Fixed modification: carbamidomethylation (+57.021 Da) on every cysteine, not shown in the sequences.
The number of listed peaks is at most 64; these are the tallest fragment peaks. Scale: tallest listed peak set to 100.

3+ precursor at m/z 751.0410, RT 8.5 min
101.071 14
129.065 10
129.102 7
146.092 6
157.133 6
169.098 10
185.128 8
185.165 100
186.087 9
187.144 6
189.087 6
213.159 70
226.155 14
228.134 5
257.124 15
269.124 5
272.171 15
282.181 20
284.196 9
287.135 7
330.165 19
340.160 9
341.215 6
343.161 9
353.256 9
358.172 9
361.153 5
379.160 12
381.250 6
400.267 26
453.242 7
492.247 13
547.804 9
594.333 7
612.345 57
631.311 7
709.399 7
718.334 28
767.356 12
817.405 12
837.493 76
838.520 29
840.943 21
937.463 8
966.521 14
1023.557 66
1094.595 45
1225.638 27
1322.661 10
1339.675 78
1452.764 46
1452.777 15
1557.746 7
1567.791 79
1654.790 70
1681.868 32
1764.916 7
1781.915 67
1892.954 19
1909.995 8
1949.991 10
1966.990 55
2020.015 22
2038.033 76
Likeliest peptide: SEPALVPPKDEEAAVSTEEPR
Estimated confidence: 0.90
Molecular formula: C96H155N25O37 | Monoisotopic mass: 2250.1016 Da | Backbone bonds with an ion: 6 of 20 | Observed mass: 2250.101 Da | Order taken from the database: S1-V6, P8-A14, T17-E19, P20-R21
Interpreted peaks:
- a(2), 189.087
- y(2), 272.171
- y(5), 631.311
- y(6), 718.334
- y(7), 817.405
- y(14), 1557.746
- y(15), 1654.790

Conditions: Recorded for this sample: material: cells. Digestion: trypsin. Run on Orbitrap Fusion Lumos.